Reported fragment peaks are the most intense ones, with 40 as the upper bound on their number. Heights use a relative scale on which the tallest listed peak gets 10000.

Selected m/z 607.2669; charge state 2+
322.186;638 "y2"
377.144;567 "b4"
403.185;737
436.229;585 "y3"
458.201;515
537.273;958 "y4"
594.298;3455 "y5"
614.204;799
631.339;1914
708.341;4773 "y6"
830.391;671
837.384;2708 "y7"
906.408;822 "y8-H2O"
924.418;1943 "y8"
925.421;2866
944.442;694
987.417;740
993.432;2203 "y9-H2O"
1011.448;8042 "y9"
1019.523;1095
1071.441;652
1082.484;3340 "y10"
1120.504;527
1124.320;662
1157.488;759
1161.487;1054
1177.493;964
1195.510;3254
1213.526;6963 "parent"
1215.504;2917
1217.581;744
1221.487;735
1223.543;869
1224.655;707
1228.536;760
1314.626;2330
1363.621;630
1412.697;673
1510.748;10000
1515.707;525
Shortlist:
- MASSENGTNFR (0.99)
Modifications: none | Theoretical neutral mass: 1212.5193 Da | Cleavages seen: 9 of 10 | Neutral mass: 1212.519 Da | Order taken from the database: F10-R11

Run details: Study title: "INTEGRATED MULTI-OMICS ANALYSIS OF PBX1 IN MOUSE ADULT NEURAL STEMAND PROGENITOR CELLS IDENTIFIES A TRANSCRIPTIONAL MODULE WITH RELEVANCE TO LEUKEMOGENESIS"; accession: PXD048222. Sample organism: Mus musculus. The digestion used trypsin. Acquisition instrument: timsTOF Pro 2. Note that fragments of known charge are reported as if singly charged.